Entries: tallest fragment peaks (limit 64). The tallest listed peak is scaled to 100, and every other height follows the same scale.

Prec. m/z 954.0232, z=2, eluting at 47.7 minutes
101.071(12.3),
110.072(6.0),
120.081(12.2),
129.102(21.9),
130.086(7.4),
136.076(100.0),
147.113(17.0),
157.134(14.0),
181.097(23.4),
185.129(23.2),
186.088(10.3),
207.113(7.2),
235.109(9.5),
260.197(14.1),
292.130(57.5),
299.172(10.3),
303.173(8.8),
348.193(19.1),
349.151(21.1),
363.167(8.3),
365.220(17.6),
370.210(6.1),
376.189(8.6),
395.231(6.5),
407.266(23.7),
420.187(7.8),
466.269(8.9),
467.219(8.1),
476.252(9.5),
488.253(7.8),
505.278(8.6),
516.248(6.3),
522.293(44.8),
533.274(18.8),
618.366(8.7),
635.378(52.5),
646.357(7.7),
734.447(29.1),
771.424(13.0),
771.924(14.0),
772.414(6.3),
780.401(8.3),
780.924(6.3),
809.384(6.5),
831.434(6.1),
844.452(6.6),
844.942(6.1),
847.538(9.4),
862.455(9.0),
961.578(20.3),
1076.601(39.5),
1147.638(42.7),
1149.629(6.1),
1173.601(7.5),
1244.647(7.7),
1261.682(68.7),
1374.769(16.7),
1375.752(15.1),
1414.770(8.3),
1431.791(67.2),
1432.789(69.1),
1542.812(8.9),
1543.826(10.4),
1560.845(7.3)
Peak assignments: y1 +K = 147.113, y2 +I = 260.197, y3 +F = 407.266, y4 +D = 522.293, y5 +I = 635.378, y6 +V = 734.447, y7 +L = 847.538, y8 +N = 961.578, y9 +D = 1076.601, y10 +A = 1147.638, y11 +N = 1261.682, y12 +L = 1374.769, y13 +G = 1431.791, b2 +LA = 185.129, b3 +Y = 348.193, b4 +Q = 476.252, b5 +G = 533.274, b6 +L = 646.357, b8 +NA = 831.434, b11 +DNL = 1173.601, y1-H2O = 129.102, y1-NH3 = 130.086, y11-NH3 = 1244.647, y13-NH3 = 1414.770, y14-NH3 = 1542.812, y14-H2O(2+) = 771.424, b5-NH3 = 516.248, a2 = 157.134, a5 = 505.278, a6 = 618.366, int(QG) = 186.088, int(AY-CO) = 207.113, int(AY) = 235.109, int(YQ) = 292.130, int(QGL) = 299.172, int(YQG) = 349.151, int(AYQ) = 363.167, int(IDF) = 376.189, int(AYQG) = 420.187, immonium Q = 101.071, immonium F = 120.081, immonium Y = 136.076, y14-H2O(2+) M+1 = 771.924, y13 M+1 = 1432.789, y14-NH3 M+1 = 1543.826
Peptide matches:
1. LAYQGLNADNLVIDFIK (confidence 0.99)
Mods: none
Elemental formula: C88H139N21O26
Calculated monoisotopic mass: 1906.0200 Da
Explained intensity: 85%
Bond coverage: 15 of 16
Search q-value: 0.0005
Measured neutral mass: 1906.032 Da
Peptide ends: one end was not made by the enzyme

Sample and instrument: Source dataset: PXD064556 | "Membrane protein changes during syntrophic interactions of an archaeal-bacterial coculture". Organisms in this study: Nitratidesulfovibrio vulgaris str. Hildenborough and Methanococcus maripaludis S2. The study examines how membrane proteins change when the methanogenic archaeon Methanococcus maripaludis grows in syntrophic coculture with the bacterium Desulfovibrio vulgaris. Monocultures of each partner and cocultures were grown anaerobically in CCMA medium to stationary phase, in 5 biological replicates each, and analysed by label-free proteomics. Experimental condition: treatment: monoculture; material: whole cells; medium: CCMA medium, anaerobic, 37 °C; time: stationary phase. Proteolysis: trypsin. Acquisition details: instrument Orbitrap Exploris 480, fragmentation HCD.